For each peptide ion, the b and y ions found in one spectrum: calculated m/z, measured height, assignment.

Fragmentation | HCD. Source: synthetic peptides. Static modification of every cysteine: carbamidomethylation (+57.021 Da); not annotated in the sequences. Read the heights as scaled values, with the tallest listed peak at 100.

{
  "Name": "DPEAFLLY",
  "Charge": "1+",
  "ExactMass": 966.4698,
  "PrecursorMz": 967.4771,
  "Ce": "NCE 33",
  "productMz": [213.0870, 295.1652, 342.1296, 413.1667, 560.2351, 673.3192, 786.4033],
  "abundance": [17, 7, 63, 100, 100, 67, 9],
  "ann": ["b2", "y2", "b3", "b4", "b5", "b6", "b7"]
}

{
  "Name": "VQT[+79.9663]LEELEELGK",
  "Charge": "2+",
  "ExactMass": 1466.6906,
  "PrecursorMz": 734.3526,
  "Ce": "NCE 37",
  "productMz": [147.1128, 204.1343, 228.1343, 317.2183, 409.1483, 446.2609, 575.3035, 688.3876, 817.4302, 946.4728, 1059.5569],
  "abundance": [62, 100, 86, 82, 19, 70, 51, 41, 60, 88, 56],
  "ann": ["y1", "y2", "b2", "y3", "b3", "y4", "y5", "y6", "y7", "y8", "y9"]
}

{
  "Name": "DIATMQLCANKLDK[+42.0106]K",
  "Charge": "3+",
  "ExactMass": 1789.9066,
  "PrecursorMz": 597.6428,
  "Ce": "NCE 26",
  "productMz": [147.1128, 229.1183, 300.1554, 317.2183, 509.7711, 566.3132, 630.3425, 695.8627, 746.3865, 781.9051, 1018.5350, 1131.6190, 1246.5918],
  "abundance": [1, 15, 5, 9, 2, 5, 9, 22, 34, 100, 4, 3, 4],
  "ann": ["y1", "b2", "b3", "y2", "y8++", "y9++", "y10++", "y11++", "y12++", "y13++", "y8", "y9", "b11"]
}

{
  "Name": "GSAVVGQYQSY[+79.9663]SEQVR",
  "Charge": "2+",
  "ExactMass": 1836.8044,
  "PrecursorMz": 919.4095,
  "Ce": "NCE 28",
  "productMz": [175.1190, 216.0979, 274.1874, 315.1663, 402.2459, 414.2347, 471.2562, 531.2885, 538.7241, 599.3148, 618.3206, 620.2557, 684.2850, 712.7957, 762.3300, 811.8641, 861.3502, 890.4366, 948.3823, 1076.4408, 1239.5042, 1367.5627, 1424.5842, 1523.6526],
  "abundance": [8, 19, 6, 64, 8, 17, 3, 4, 2, 5, 14, 5, 2, 7, 27, 4, 15, 2, 46, 11, 60, 4, 100, 33],
  "ann": ["y1", "b3", "y2", "b4", "y3", "b5", "b6", "y4", "y8++", "b7", "y5", "y9++", "y10++", "y11++", "y12++", "y13++", "y6", "b9", "y7", "y8", "y9", "y10", "y11", "y12"]
}

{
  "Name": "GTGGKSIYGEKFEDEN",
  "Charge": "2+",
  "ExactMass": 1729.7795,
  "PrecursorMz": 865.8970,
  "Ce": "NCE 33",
  "productMz": [133.0608, 159.0764, 216.0979, 262.1034, 273.1194, 377.1303, 401.2143, 488.2463, 506.1729, 601.3304, 613.3142, 653.2413, 677.8355, 729.8410, 735.3490, 781.3363, 786.8625, 799.8703, 821.4152, 910.3788, 950.4578, 967.4003, 1078.5527, 1130.4636, 1225.6212, 1243.5477, 1330.5797, 1354.6637, 1469.6907],
  "abundance": [42, 21, 4, 19, 32, 11, 65, 81, 8, 79, 29, 21, 48, 12, 80, 62, 25, 32, 26, 11, 64, 75, 26, 100, 23, 28, 53, 16, 11],
  "ann": ["y1", "b2", "b3", "y2", "b4", "y3", "b5", "b6", "y4", "b7", "b12++", "y5", "b13++", "y12++", "b14++", "y6", "y14++", "b15++", "b9", "y7", "b10", "y8", "b11", "y9", "b12", "y10", "y11", "b13", "b14"]
}

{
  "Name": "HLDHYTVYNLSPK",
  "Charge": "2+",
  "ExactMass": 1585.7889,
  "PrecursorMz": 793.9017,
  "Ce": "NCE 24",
  "productMz": [147.1128, 244.1656, 251.1503, 331.1976, 366.1772, 668.8303, 921.5040, 1084.5674, 1143.5217, 1221.6262, 1256.6058, 1336.6532, 1343.6378],
  "abundance": [20, 100, 80, 40, 40, 20, 20, 20, 20, 40, 20, 100, 60],
  "ann": ["y1", "y2", "b2", "y3", "b3", "y11++", "y8", "y9", "b9", "y10", "b10", "y11", "b11"]
}

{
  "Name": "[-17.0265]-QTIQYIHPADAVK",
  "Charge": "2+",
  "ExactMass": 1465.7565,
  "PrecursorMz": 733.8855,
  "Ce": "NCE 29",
  "productMz": [147.1128, 213.0870, 246.1812, 317.2183, 326.1711, 369.2007, 425.7427, 432.2453, 454.2296, 503.2824, 507.2744, 571.3036, 600.3351, 617.2930, 627.8457, 730.3770, 737.3940, 850.4781, 867.4359, 1013.5414, 1035.5258, 1141.6000, 1150.5527, 1221.5898, 1320.6583],
  "abundance": [31, 1, 9, 19, 16, 6, 2, 7, 86, 10, 11, 10, 100, 58, 5, 10, 75, 35, 31, 31, 2, 5, 11, 15, 12],
  "ann": ["y1", "b2", "y2", "y3", "b3", "y7++", "y8++", "y4", "b4", "y5", "y9++", "y10++", "y6", "b5", "y11++", "b6", "y7", "y8", "b7", "y9", "b9", "y10", "b10", "b11", "b12"]
}

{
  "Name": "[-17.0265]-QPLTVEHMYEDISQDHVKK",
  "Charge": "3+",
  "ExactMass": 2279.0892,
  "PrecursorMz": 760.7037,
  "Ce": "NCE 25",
  "productMz": [147.1128, 209.0921, 256.1712, 275.2078, 374.2762, 377.7140, 421.2299, 423.2238, 477.7720, 511.3351, 522.2922, 535.2855, 606.2737, 626.3621, 651.3348, 663.7872, 681.3384, 720.3292, 746.8586, 763.8452, 788.3937, 815.3881, 841.4526, 879.9094, 919.4342, 929.4436, 953.9174, 979.9675, 1003.4517, 1036.5095, 1067.4991, 1069.5636, 1082.4976, 1198.6062, 1211.5402, 1326.5671, 1439.6511],
  "abundance": [60, 18, 30, 39, 11, 5, 33, 56, 69, 30, 13, 24, 10, 19, 10, 8, 15, 6, 23, 15, 13, 53, 93, 100, 27, 58, 26, 29, 30, 16, 47, 14, 21, 10, 18, 62, 12],
  "ann": ["y1", "b2", "y4++", "y2", "y3", "y6++", "y7++", "b4", "y8++", "y4", "b5", "y9++", "b10++", "y5", "b6", "b11++", "y11++", "b12++", "y12++", "b13++", "b7", "y13++", "y7", "y14++", "b8", "y15++", "b16++", "y16++", "b17++", "y17++", "b18++", "y9", "b9", "y10", "b10", "b11", "b12"]
}

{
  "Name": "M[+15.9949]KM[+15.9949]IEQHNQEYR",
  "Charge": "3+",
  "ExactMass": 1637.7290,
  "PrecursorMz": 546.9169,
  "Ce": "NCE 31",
  "productMz": [175.1190, 276.1376, 338.1823, 423.1730, 423.6963, 465.7122, 467.2249, 487.7256, 522.7337, 552.2469, 595.2834, 608.7889, 665.2997, 682.3066, 709.3264, 746.3541, 793.3583, 846.3853],
  "abundance": [15, 22, 26, 11, 37, 11, 19, 15, 19, 26, 37, 48, 11, 100, 81, 15, 11, 22],
  "ann": ["y1", "b2", "y2", "b3", "y6++", "b7++", "y3", "y7++", "b8++", "y8++", "y4", "y9++", "b5", "y10++", "y5", "y11++", "b6", "y6"]
}

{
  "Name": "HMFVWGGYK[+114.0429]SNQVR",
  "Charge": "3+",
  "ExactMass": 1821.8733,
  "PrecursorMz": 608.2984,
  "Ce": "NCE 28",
  "productMz": [175.1190, 269.1067, 274.1874, 379.6758, 402.2459, 416.1751, 423.2330, 504.7647, 515.2435, 516.2889, 533.2755, 561.7861, 603.3209, 654.8258, 701.3228, 758.3443, 815.3657, 843.4145, 845.4588, 978.4291, 1008.5221, 1065.5436, 1122.5651],
  "abundance": [15, 24, 9, 4, 8, 14, 19, 13, 28, 21, 8, 8, 100, 21, 12, 15, 30, 9, 32, 20, 9, 13, 17],
  "ann": ["y1", "b2", "y2", "b6++", "y3", "b3", "y6++", "y7++", "b4", "y4", "y8++", "y9++", "y5", "y10++", "b5", "b6", "b7", "y13++", "y6", "b8", "y7", "y8", "y9"]
}

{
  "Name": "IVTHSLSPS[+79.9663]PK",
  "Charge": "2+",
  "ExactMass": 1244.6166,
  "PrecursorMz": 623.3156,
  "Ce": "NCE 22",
  "productMz": [147.1128, 213.1598, 244.1656, 418.2372, 451.2664, 466.7155, 508.2167, 517.2393, 538.2984, 566.7736, 651.3824, 708.3328, 738.4145, 795.3648, 932.4237, 1033.4714],
  "abundance": [5, 20, 36, 6, 13, 21, 34, 100, 9, 16, 14, 7, 22, 27, 17, 37],
  "ann": ["y1", "b2", "y2", "b8++", "b4", "y8++", "y4", "y9++", "b5", "y10++", "b6", "y6", "b7", "y7", "y8", "y9"]
}

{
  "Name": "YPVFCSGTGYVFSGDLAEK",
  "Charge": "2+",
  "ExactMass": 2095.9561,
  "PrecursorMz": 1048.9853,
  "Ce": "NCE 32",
  "productMz": [147.1128, 261.1234, 276.1554, 347.1925, 360.1918, 460.2766, 507.2602, 575.3035, 632.3250, 719.3570, 866.4254, 965.4938, 967.4537, 969.4135, 1128.5571, 1132.4768, 1185.5786, 1231.5452, 1286.6263, 1343.6478, 1430.6798, 1590.7104, 1737.7788],
  "abundance": [21, 100, 20, 30, 38, 40, 17, 7, 30, 46, 57, 28, 16, 14, 8, 7, 40, 23, 15, 27, 39, 30, 34],
  "ann": ["y1", "b2", "y2", "y3", "b3", "y4", "b4", "y5", "y6", "y7", "y8", "y9", "y18++", "b9", "y10", "b10", "y11", "b11", "y12", "y13", "y14", "y15", "y16"]
}